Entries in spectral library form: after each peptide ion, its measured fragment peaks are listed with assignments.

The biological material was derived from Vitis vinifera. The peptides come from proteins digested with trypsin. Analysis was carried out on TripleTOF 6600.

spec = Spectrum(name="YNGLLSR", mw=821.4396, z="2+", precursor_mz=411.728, peak_list=[(102.0571, 2.8), (115.0458, 2.8), (119.0457, 5.1), (136.0731, 99.7, "immonium Y"), (172.0510, 2.8), (175.1195, 7.5, "y1"), (181.0882, 5.1), (181.1253, 2.8), (202.6255, 5.5), (233.0911, 9.9), (244.1665, 2.8), (250.1154, 9.9, "a2"), (258.1463, 2.8), (261.0298, 5.1), (262.1451, 9.9, "y2"), (278.1098, 21.2, "b2"), (278.1188, 19.2), (279.1086, 2.8, "b2 13C"), (335.1392, 7.5, "b3"), (357.2327, 2.8, "y3-H2O"), (375.2306, 64.4, "y3"), (375.2482, 19.8), (376.2419, 5.1), (386.1656, 2.8), (394.4651, 5.5), (398.2395, 2.8, "int. NGLL"), (401.1807, 2.8), (402.7166, 7.5, "prec-H2O 2+"), (403.1882, 32.0), (403.1988, 18.3), (403.2184, 19.4, "prec-NH3 2+"), (415.2168, 2.8), (420.2052, 2.8), (431.1841, 2.8, "b4-NH3"), (448.2263, 2.8, "b4"), (488.3121, 9.9), (488.3183, 7.5, "y4"), (498.2813, 2.8), (516.2773, 2.8), (528.3274, 2.8, "y5-NH3"), (544.2682, 2.8, "b5-NH3"), (545.3298, 72.8), (545.3423, 100.0, "y5"), (555.3381, 2.8), (561.3231, 5.1, "b5"), (575.2832, 2.8), (624.3304, 9.9), (642.3570, 27.7, "y6-NH3"), (642.3731, 12.2), (643.3481, 2.8), (659.3557, 19.9), (659.3805, 49.7, "y6"), (675.2990, 2.8)])
Chance of being right: 99%

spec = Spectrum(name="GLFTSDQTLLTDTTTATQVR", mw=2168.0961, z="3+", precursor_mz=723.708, peak_list=[(101.0753, 8.1), (120.0807, 100.0, "immonium F"), (136.0758, 19.5), (143.1180, 40.4, "a2"), (144.1167, 8.0), (171.1121, 15.2, "b2"), (175.1082, 6.3), (175.1171, 14.2, "y1"), (175.1219, 15.0), (185.0903, 7.3), (187.1460, 6.6, "int. TL-CO"), (215.1391, 8.5, "int. TL"), (217.0780, 11.4, "int. TD"), (221.1286, 8.9), (230.1169, 5.5, "int. QT"), (249.1278, 11.7), (273.1637, 6.1), (274.1823, 12.6, "y2"), (300.0438, 6.1), (318.1779, 6.1, "b3"), (327.1261, 7.1, "int. DQT-H2O"), (341.1821, 6.4), (345.1383, 15.8, "int. DQT"), (401.1744, 5.9), (402.2516, 7.5, "y3"), (403.7033, 11.0), (419.2292, 7.8, "b4"), (433.1732, 5.3), (440.1256, 6.2), (503.2916, 41.4, "y4"), (527.2381, 6.0), (545.2375, 5.8), (574.3294, 47.8, "y5"), (658.4036, 5.4), (675.3754, 64.7, "y6"), (676.4061, 6.7), (709.3579, 17.2), (710.3516, 5.7), (776.4246, 38.8, "y7"), (777.4465, 12.1), (806.3899, 36.4), (806.4094, 46.2), (832.3849, 7.5, "b8-H2O"), (877.4726, 28.5, "y8"), (945.4375, 5.9), (945.5028, 6.2), (963.5214, 5.6), (969.4821, 5.7), (974.4799, 8.0, "y9-H2O"), (992.4929, 24.1, "y9"), (992.5225, 17.6), (993.5135, 7.6), (1056.4624, 5.7), (1056.4891, 5.7), (1056.5178, 7.1, "y19 2+"), (1057.4805, 6.1), (1057.5410, 6.5), (1075.5269, 10.9, "y10-H2O"), (1075.5543, 9.9), (1093.5544, 31.6, "y10"), (1171.5973, 5.8), (1188.6198, 10.8, "y11-H2O"), (1206.6323, 17.6, "y11"), (1206.6805, 7.6)])
Chance of being right: 99%